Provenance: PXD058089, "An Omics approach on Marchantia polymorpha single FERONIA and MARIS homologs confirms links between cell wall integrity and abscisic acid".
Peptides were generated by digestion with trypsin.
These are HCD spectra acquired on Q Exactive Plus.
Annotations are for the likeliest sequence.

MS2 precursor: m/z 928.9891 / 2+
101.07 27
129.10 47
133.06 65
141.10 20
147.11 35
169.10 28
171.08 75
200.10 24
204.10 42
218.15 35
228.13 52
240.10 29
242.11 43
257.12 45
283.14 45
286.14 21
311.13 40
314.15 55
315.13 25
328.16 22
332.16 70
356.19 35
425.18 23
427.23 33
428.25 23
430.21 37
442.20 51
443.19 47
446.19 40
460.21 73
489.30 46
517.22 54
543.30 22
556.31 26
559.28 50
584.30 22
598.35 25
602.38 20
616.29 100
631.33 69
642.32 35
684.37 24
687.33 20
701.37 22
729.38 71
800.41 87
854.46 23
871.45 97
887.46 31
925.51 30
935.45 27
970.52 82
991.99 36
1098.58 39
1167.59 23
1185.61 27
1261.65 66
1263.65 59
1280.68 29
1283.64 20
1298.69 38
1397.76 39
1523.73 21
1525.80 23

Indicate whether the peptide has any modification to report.
Modifications to report: none.

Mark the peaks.
y1 +N 133.06, y2 +A 204.10, y3 +Q 332.16, y4 +Q 460.21, y5 +V 559.28, y8 +QSI 887.46, b4 446.19, b5 +A 517.22, b6 +V 616.29, b7 +L 729.38, b8 +A 800.41, b9 +A 871.45, b10 +V 970.52, b11 +Q 1098.58, b12 +S 1185.61, b13 +I 1298.69, b14 +V 1397.76, y3-H2O 314.15, y3-NH3 315.13, y4-H2O 442.20, y4-NH3 443.19, b9-H2O(2+) 427.23, b12-H2O 1167.59, b12-H2O(2+) 584.30, b13-H2O 1280.68, int QA 200.10, int VQ 228.13, int QQ 257.12, int DAV 286.14, int QQA 328.16, int VQQ 356.19, immonium Q 101.07

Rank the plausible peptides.
SDKDAVLAAVQSIVQQAN [almost certain, 99%]